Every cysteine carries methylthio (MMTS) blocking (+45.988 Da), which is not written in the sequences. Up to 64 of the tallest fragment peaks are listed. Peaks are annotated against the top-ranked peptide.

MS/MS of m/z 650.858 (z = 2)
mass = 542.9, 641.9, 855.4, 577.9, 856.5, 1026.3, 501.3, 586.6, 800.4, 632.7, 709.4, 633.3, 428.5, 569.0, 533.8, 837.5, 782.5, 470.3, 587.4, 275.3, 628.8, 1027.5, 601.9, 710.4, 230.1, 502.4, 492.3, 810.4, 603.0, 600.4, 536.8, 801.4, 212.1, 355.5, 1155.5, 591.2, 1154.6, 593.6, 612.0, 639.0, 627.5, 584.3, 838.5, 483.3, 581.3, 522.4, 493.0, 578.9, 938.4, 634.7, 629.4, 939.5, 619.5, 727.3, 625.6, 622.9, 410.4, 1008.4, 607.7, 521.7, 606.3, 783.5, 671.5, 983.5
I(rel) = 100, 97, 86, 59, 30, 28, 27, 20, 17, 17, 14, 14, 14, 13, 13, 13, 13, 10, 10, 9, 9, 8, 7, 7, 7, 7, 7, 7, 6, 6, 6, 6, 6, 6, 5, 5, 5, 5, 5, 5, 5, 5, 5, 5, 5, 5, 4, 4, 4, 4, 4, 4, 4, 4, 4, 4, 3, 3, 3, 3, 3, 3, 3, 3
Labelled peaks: 275.3 [y2 +KK], 501.3 [y4 +PE], 855.4 [y7 +PKE], 428.5 [y7^2+], 983.5 [y8 +K], 492.3 [y8^2+], 542.9 [y9^2+ +T], 600.4 [y10^2+ +D], 671.5 [b6], 800.4 [b7 +E], 1026.3 [b9 +PE], 1154.6 [b10 +K], 577.9 [b10^2+], 837.5 [y7-H2O], 533.8 [y9-H2O^2+], 782.5 [b7-H2O], 1008.4 [b9-H2O], 641.9 [p-H2O^2+], 502.4 [y4 isotope], 801.4 [b7 isotope], 856.5 [y7 isotope], 1027.5 [b9 isotope]
Top hit: TDTKPKEPEKK
Certainty: confident, 99%
Modified residues: none
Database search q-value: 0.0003
Source protein: non-specific serine/threonine protein kinase (BEMITA_LOCUS13833, A0A9P0AP93)
Residues: 901-911
Measured neutral mass: 1299.701 Da

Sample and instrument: Material from Bemisia tabaci was analysed. The sample: material: whole adult insects; medium: cotton seedlings. Digested with trypsin. Instrument for these spectra: LTQ Orbitrap Velos. Fragment m/z values are accurate only to about 0.5.